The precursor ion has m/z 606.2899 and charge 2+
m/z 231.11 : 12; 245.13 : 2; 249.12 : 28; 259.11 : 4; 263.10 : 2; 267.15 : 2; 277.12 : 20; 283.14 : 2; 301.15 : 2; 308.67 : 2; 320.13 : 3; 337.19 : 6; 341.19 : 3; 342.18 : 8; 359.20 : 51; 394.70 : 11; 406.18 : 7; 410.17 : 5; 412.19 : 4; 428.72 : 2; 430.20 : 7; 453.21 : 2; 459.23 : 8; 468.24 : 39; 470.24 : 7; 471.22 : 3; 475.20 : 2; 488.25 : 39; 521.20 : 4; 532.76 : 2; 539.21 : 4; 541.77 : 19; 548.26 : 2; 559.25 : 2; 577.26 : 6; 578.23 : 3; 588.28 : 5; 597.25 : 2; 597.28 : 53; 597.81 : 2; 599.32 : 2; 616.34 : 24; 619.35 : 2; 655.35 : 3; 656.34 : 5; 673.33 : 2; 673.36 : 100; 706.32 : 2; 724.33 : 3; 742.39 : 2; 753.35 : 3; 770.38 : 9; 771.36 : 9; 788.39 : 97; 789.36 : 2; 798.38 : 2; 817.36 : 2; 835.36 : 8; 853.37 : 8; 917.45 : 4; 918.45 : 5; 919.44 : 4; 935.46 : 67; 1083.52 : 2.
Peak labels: y3 +PSR = 359.20, y4 +E = 488.25, y5 +K = 616.34, y5++ = 308.67, y6 +G = 673.36, y6++ = 337.19, y7 +D = 788.39, y7++ = 394.70, y8 +F = 935.46, y8++ = 468.24, y9++ +F = 541.77, b2 +EF = 277.12, b4 +FD = 539.21, b6 +GK = 724.33, b7 +E = 853.37, y2-NH3 = 245.13, y3-H2O = 341.19, y3-NH3 = 342.18, y4-H2O = 470.24, y4-NH3 = 471.22, y5-NH3 = 599.32, y6-H2O = 655.35, y6-NH3 = 656.34, y7-H2O = 770.38, y7-NH3 = 771.36, y8-H2O = 917.45, y8-H2O++ = 459.23, y9-H2O++ = 532.76, b2-H2O = 259.11, b3-H2O = 406.18, b4-H2O = 521.20, b5-H2O = 578.23, b6-H2O = 706.32, b7-H2O = 835.36, a2 = 249.12, p-H2O++ = 597.28, int. FD = 263.10, int. DGK = 301.15, int. FDG = 320.13, int. FFD = 410.17, y8-H2O M+1 = 918.45
Candidate: EFFDGKEPSR
Reliability: near certain, 99%
Modifications: none; Monoisotopic mass: 1210.5619 Da; Intensity explained: 90%; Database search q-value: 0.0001; Neutral mass: 1210.565 Da; Residues the ladder does not order: P8-R10

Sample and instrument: The sample comes from Adineta vaga. Sample details: material: whole animal soluble protein extract. Digestion of the proteins employed trypsin. For these measurements the instrument was timsTOF Pro.